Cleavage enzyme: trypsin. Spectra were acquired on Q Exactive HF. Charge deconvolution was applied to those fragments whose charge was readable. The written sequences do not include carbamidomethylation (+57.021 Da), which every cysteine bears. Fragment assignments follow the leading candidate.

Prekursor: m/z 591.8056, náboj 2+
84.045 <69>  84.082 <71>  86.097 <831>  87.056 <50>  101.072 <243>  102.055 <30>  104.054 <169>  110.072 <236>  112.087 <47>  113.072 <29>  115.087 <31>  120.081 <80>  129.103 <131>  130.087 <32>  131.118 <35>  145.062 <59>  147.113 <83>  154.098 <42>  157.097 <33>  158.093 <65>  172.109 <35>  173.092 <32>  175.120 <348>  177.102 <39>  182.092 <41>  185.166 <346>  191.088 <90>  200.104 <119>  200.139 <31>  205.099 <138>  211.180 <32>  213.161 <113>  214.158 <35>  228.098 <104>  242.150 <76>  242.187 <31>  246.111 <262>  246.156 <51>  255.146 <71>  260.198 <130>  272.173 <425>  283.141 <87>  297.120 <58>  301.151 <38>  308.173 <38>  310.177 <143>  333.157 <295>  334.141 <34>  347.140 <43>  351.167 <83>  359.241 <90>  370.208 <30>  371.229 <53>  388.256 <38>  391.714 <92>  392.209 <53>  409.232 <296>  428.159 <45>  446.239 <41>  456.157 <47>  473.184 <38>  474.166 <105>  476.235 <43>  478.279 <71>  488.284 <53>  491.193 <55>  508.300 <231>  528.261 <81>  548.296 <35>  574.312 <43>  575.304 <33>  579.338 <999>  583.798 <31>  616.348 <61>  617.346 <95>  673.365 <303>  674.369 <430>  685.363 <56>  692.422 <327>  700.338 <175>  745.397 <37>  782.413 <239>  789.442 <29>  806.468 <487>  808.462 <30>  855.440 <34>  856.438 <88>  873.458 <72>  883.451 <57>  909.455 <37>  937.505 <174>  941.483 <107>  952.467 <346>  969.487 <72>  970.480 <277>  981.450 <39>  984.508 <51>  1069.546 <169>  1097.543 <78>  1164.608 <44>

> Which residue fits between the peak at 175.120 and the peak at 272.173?
The observed gap, 97.053, agrees with the residue mass of proline (P), 97.053.

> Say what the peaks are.
y1 +R: 175.120
y2 +P: 272.173
y3 +H: 409.232
y4 +V: 508.300
y5 +A: 579.338
y6 +I: 692.422
y7 +N: 806.468
y8 +M: 937.505
y10(2+) +GT: 548.296
b2 +SG: 145.062
b3 +T: 246.111
b5 +MN: 491.193
y1-NH3: 158.093
y2-NH3: 255.146
y3-NH3: 392.209
y7-NH3: 789.442
b3-H2O: 228.098
b5-H2O: 473.184
b5-NH3: 474.166
int. AVH: 308.173
int. TMN: 347.140
immonium L/I: 86.097
immonium N: 87.056
immonium M: 104.054
immonium H: 110.072
immonium R-NH3: 112.087

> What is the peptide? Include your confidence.
SGTMNIAVHPR (confident)